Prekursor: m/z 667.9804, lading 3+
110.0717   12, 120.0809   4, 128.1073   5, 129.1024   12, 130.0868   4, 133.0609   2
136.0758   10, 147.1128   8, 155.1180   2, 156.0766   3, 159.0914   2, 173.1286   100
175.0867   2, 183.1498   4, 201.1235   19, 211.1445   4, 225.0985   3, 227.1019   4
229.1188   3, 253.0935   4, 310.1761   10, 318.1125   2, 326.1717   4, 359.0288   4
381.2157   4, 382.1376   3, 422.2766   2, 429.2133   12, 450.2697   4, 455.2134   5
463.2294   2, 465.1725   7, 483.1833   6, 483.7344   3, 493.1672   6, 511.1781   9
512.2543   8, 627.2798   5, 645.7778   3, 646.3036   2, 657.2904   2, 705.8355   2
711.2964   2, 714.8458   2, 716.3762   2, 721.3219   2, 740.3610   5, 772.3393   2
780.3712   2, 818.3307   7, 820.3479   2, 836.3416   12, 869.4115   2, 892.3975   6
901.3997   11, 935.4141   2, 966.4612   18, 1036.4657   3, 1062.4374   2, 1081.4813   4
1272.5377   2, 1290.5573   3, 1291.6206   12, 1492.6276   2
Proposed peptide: TVEEDHPLDPEIDMAYK
Certainty: secure
Molecular formula: C87H132N20O32S | Explained intensity: 74% | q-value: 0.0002 | Source protein: Plasma membrane ATPase (BJF96_g5017, A0A2J8C3N6) | Position in protein: 488-504 | Species: Verticillium dahliae | Observed mass: 2000.919 Da
Ions assigned:
y1+: 147.1128
y2+: 310.1761
y3+: 381.2157
y4+: 512.2543
y5+: 627.2798
y6+: 740.3610
y7+: 869.4115
y8+: 966.4612
y8++: 483.7344
y9+: 1081.4813
y11+: 1291.6206
y12++: 714.8458
y15++: 901.3997
b2+: 201.1235
b6+: 711.2964
b9+: 1036.4657
y1-H2O+: 129.1024
y1-NH3+: 130.0868
y12-H2O++: 705.8355
y15-H2O++: 892.3975
a2+: 173.1286
internal-PL-CO: 183.1498
internal-PL: 211.1445
internal-DH-CO: 225.0985
internal-PE: 227.1019
internal-VE: 229.1188
internal-DH: 253.0935
internal-DMA: 318.1125
internal-PLD: 326.1717
internal-EDH: 382.1376
internal-LDPE: 455.2134
internal-DHPL: 463.2294
internal-EEDH: 511.1781
internal-PEIDMA: 657.2904
imm. H: 110.0717
imm. Y: 136.0758

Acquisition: Proteolytic enzyme: trypsin. The fragmentation method was HCD, and the measurements were made on Q Exactive.